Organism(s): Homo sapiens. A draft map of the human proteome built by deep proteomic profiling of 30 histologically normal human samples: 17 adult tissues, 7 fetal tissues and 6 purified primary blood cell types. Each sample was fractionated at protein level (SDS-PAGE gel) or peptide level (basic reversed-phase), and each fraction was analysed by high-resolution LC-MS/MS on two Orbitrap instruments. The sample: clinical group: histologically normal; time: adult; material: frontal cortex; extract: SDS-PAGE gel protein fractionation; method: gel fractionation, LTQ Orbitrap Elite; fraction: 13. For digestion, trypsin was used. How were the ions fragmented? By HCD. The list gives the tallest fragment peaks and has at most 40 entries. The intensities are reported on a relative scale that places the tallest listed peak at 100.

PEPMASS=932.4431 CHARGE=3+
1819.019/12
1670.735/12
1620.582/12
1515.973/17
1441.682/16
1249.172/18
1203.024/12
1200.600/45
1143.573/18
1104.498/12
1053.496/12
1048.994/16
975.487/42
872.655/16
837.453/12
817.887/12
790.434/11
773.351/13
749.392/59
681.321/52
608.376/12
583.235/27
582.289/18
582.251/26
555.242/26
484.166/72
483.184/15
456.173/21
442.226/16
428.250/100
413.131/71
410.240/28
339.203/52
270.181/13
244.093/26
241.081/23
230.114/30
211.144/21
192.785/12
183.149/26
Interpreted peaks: 183.149 -> int(PL-CO) | 211.144 -> int(PL) | 230.114 -> a2 | 241.081 -> b2-NH3 | 244.093 -> int(N(deam)GA) | 270.181 -> int(AVV) | 339.203 -> int(PLQ) | 410.240 -> y4-H2O | 413.131 -> b4-NH3 | 428.250 -> y4 | 483.184 -> b5-H2O | 484.166 -> b5-NH3 | 582.251 -> b6-H2O | 582.289 -> int(PLQAGD) | 583.235 -> b6-NH3 | 681.321 -> b7-H2O | 749.392 -> y7 | 975.487 -> y9 | 1048.994 -> y21^2 | 1143.573 -> y11 | 1200.600 -> y12 | 1670.735 -> y17-NH3
Candidate: QEN(deam)GAVVPLQAGDGEEGPAPEPHSPPSK, possible
Precursor neutral mass: 2794.307 Da